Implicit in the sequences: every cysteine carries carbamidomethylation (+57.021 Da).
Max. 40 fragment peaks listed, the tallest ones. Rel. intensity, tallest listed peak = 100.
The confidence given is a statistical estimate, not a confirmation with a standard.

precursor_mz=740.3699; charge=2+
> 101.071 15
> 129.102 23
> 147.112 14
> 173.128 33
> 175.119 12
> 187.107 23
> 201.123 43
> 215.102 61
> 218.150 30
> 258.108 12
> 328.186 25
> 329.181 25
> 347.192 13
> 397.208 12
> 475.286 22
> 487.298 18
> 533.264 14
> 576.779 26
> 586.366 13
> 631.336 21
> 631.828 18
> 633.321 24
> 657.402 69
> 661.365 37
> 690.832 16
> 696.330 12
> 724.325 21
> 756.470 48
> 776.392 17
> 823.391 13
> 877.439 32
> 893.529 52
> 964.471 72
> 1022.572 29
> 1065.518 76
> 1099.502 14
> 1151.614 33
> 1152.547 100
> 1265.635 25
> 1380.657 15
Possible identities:
1) VDLSTSTDWKEAK	confident
Modified residues: none
Calculated monoisotopic mass: 1478.7253 Da
Precursor error: -0.0 ppm
Explained intensity: 63%
Source protein: ADP-ribose glycohydrolase MACROD1 (MACROD1, Q9BQ69)
Protein positions: 87-99
Organism: Homo sapiens
Precursor neutral mass: 1478.725 Da
Stretches of unproven order: none
Annotated peaks:
147.112: y1
218.150: y2
347.192: y3
475.286: y4
661.365: y5
776.392: y6
877.439: y7
964.471: y8
1065.518: y9
533.264: y9++
1152.547: y10
576.779: y10++
1265.635: y11
633.321: y11++
1380.657: y12
690.832: y12++
215.102: b2
328.186: b3
129.102: y1-H2O
201.123: y2-NH3
329.181: y3-H2O
397.208: b4-H2O
187.107: a2
Apparently also in the isolation window: SLQEEHVAVAQLR, 2+, precursor 740.40. Ions: y1 175.119, y4 487.298, y5 586.366, y6 657.402, b6 724.325, y7 756.470, b7 823.391, y8 893.529, y9 1022.572, y10 1151.614

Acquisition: This sample is of Homo sapiens origin. The sample: material: right atrium biopsy; clinical group: mitral valve regurgitation; fraction: 2. Enzyme: trypsin. These are HCD spectra acquired on Q Exactive.